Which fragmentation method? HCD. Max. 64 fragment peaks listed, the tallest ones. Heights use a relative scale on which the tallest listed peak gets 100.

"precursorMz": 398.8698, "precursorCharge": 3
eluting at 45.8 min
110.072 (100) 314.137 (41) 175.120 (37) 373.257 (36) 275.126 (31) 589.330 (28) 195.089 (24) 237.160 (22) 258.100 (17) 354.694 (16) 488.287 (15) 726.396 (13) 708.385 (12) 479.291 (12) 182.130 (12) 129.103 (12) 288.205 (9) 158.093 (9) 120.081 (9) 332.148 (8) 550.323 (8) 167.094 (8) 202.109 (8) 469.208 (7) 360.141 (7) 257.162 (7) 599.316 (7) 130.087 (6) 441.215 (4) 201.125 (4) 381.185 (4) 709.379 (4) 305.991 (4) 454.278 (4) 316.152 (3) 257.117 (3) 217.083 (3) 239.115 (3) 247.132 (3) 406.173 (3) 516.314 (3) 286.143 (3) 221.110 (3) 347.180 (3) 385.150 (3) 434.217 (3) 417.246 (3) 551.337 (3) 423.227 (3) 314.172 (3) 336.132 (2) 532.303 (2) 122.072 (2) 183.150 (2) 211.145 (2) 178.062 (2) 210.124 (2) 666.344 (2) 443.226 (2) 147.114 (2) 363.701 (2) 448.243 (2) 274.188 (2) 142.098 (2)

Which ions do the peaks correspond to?
y1 at 175.12, y2 at 274.19, y3 at 373.26, y4 at 488.29, y5 at 589.33, y6 at 726.40, y6++ at 363.70, b2 at 275.13, b3 at 332.15, b4 at 469.21, y1-NH3 at 158.09, y2-NH3 at 257.16, y6-H2O at 708.39, y6-H2O++ at 354.69, y7-H2O++ at 423.23, b2-H2O at 257.12, b3-H2O at 314.14, a2 at 247.13, a4 at 441.22, int HG-CO at 167.09, int HG at 195.09, int TD at 217.08, int HT at 239.12, int DVV at 314.17, int TDV at 316.15, imm(H) at 110.07

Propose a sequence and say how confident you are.
1. HHGHHTDVVR: 0.99

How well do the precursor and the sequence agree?
theoretical_mz=398.8674; error=+6.1 ppm.